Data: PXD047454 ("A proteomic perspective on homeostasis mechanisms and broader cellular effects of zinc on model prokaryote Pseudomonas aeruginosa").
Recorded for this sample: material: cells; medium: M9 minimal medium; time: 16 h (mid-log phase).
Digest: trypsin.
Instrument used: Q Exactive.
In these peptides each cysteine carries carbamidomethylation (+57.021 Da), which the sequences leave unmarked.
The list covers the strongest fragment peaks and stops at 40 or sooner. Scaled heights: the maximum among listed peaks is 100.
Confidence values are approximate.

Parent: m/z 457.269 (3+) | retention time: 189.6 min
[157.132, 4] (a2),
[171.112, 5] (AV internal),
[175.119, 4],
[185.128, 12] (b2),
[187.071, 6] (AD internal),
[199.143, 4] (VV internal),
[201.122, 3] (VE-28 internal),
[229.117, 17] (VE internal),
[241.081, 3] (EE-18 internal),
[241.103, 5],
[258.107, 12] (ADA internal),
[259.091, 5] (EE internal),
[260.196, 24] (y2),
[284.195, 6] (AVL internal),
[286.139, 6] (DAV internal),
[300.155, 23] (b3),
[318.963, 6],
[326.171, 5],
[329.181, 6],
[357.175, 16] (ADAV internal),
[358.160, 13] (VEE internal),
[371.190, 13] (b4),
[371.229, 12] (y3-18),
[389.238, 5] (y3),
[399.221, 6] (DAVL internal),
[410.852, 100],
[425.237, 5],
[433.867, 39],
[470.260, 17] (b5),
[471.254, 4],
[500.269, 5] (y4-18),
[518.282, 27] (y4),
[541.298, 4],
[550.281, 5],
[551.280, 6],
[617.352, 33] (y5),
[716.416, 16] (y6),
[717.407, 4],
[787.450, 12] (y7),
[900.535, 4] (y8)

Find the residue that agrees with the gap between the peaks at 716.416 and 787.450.
The gap equals 71.034 and corresponds to alanine (A), which has a residue mass of 71.037.

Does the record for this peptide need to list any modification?
No, none.

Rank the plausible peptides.
IADAVLAVVEELK
Probability correct: 0.99
Competing matches: nothing close

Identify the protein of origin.
Glutamyl-tRNA(Gln) amidotransferase subunit A (gatA, Q9HVT8), residues 274 to 286.

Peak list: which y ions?
y2, y3, y4, y5, y6, y7 and y8.

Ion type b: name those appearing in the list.
b2, b3, b4 and b5.